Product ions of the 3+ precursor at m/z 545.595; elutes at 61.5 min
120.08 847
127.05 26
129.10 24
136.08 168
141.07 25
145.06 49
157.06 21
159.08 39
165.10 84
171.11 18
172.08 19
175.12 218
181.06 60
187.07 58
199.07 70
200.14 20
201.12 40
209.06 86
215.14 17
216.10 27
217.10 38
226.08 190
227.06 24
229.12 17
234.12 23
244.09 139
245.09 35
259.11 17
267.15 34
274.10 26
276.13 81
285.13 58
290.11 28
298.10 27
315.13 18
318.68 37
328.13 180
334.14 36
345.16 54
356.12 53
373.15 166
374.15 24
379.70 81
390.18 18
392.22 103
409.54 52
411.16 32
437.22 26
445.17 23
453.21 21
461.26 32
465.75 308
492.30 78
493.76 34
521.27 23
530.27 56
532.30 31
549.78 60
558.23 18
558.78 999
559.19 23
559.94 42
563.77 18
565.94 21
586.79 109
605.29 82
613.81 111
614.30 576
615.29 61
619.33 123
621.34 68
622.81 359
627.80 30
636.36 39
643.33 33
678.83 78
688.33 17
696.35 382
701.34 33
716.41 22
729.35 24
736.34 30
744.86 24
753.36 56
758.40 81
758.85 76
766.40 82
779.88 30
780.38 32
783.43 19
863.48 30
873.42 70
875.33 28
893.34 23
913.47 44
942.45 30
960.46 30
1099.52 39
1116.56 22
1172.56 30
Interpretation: ENFQGEFFSAFRR
Confidence: confident, 99%
Chemical formula: C75H103N21O21
Calculated mass: 1633.7637 Da
Share of listed intensity explained: 66%
Bond coverage: 9 of 12
Assignments:
175.12	y1
636.36	y5
318.68	y5++
783.43	y6
392.22	y6++
465.75	y7++
530.27	y8++
1116.56	y9
558.78	y9++
622.81	y10++
696.35	y11++
753.36	y12++
244.09	b2
461.26	y3-NH3
532.30	y4-NH3
619.33	y5-NH3
766.40	y6-NH3
913.47	y7-NH3
521.27	y8-H2O++
549.78	y9-H2O++
613.81	y10-H2O++
614.30	y10-NH3++
744.86	y12-NH3++
226.08	b2-H2O
227.06	b2-NH3
373.15	b3-H2O
558.23	b5-H2O
216.10	a2
141.07	int. SA-H2O
159.08	int. SA
187.07	int. GE
276.13	int. FQ
315.13	int. QGE
334.14	int. GEF
390.18	int. NFQ
453.21	int. FFSA
120.08	imm(F)

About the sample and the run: Source organism: Maribacter sp. MAR_2009_72. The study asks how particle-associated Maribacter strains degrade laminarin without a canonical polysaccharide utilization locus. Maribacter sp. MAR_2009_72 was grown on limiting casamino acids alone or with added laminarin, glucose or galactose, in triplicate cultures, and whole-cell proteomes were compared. Experimental condition: strain: MAR_2009_72 (DSM 29384); material: cells; medium: HaHa_100V with 0.3 g/L casamino acids; treatment: galactose; dose: 2 g/L; time: harvest at OD600 0.25. Peptides were produced with trypsin as the protease. Spectra from Q Exactive HF, fragmentation method HCD.